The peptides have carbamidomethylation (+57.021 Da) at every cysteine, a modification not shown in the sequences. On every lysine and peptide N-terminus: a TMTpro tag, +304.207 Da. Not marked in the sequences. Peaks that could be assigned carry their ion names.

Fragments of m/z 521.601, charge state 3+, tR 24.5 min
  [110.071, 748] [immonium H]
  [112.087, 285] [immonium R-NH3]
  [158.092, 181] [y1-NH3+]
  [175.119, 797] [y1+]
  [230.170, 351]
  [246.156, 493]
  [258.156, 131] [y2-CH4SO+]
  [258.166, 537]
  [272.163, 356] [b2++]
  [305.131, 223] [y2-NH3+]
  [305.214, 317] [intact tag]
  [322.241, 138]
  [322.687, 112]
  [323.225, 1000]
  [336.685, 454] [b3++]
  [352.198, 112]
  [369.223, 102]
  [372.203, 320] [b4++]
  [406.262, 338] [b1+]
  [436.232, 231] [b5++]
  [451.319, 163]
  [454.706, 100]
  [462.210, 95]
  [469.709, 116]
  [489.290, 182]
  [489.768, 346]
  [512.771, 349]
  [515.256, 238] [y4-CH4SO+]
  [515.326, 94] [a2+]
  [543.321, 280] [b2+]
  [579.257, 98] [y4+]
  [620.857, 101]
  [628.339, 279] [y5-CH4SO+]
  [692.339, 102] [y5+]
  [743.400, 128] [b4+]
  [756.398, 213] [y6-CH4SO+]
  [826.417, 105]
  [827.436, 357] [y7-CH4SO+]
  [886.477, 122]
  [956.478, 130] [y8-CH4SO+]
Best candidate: THEAQIQEM[Oxidation]R (0.99)
Modified residues: oxidation on M9; Calculated mass: 1561.7843 Da; Protein: Myosin-9 (MYH9, P35579); Location: 1182-1191; Taxon: Homo sapiens; Measured neutral mass: 1561.781 Da; Order taken from the database: Q7-M9

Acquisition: Sampled organism(s): Homo sapiens. The digesting enzyme was trypsin. Recorded with HCD fragmentation (instrument: Orbitrap Exploris 480).